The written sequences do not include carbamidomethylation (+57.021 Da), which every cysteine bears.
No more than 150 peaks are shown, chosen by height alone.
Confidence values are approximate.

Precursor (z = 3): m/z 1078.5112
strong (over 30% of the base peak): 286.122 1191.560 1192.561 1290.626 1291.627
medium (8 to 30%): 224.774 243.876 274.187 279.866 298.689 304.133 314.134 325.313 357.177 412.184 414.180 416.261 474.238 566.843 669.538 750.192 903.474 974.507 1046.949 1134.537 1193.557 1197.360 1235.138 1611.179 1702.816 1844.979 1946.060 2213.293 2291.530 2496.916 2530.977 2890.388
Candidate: ATMIGADDPQADLEATETLVGCAENLMAAVR (90%)
Elemental formula: C133H221N37O50S3 | Calculated monoisotopic mass: 3232.5050 Da | Mass error: +2.1 ppm | Explained intensity: 62% | Backbone bonds with an ion: 9 of 30
Fragment annotation: [(274.19, "y2"), (416.26, "y4"), (903.47, "y8"), (974.51, "y9"), (1134.54, "y10"), (1191.56, "y11"), (1290.63, "y12"), (304.13, "b3"), (474.24, "b5"), (286.12, "b3-H2O"), (357.18, "int. ENL"), (412.18, "int. DPQA"), (1192.56, "y11+i"), (1193.56, "y11+2i"), (1291.63, "y12+i")]

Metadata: Digestion protease: trypsin. The instrument used was Q Exactive.